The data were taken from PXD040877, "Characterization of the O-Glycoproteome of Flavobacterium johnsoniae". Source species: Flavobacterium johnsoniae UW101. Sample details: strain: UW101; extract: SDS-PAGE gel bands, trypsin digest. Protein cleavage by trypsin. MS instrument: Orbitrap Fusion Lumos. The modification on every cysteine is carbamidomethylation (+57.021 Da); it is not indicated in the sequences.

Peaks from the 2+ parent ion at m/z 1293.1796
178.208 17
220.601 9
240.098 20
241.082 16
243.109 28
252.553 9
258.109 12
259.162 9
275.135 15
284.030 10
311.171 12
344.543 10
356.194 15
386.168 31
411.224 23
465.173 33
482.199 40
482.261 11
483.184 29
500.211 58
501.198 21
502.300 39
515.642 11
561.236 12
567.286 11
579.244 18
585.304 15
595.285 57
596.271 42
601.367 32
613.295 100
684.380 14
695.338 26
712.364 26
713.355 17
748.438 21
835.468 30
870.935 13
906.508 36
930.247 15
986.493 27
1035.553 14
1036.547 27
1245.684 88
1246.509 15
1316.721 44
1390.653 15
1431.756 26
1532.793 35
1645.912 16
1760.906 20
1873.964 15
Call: (ac)-TNQNIVLDLTDAPLEASFVNQIK (uncertain)
Precursor neutral mass: 2584.345 Da
Peak annotations:
178.208 17 ?
220.601 9 ?
240.098 20 b2-H2O
241.082 16 b2-NH3
243.109 28 int(NQ)
252.553 9 ?
258.109 12 b2
259.162 9 ?
275.135 15 ?
284.030 10 ?
311.171 12 ?
344.543 10 ?
356.194 15 int(QNI)
386.168 31 b3
411.224 23 int(APLE)
465.173 33 ?
482.199 40 b4-H2O
482.261 11 ?
483.184 29 b4-NH3
500.211 58 b4
501.198 21 ?
502.300 39 y4
515.642 11 ?
561.236 12 ?
567.286 11 ?
579.244 18 ?
585.304 15 a5
595.285 57 b5-H2O
596.271 42 b5-NH3
601.367 32 y5
613.295 100 b5
684.380 14 ?
695.338 26 b6-NH3
712.364 26 b6
713.355 17 ?
748.438 21 y6
835.468 30 y7
870.935 13 ?
906.508 36 y8
930.247 15 ?
986.493 27 ?
1035.553 14 y9
1036.547 27 ?
1245.684 88 y11
1246.509 15 ?
1316.721 44 y12
1390.653 15 ?
1431.756 26 y13
1532.793 35 y14
1645.912 16 ?
1760.906 20 y16
1873.964 15 ?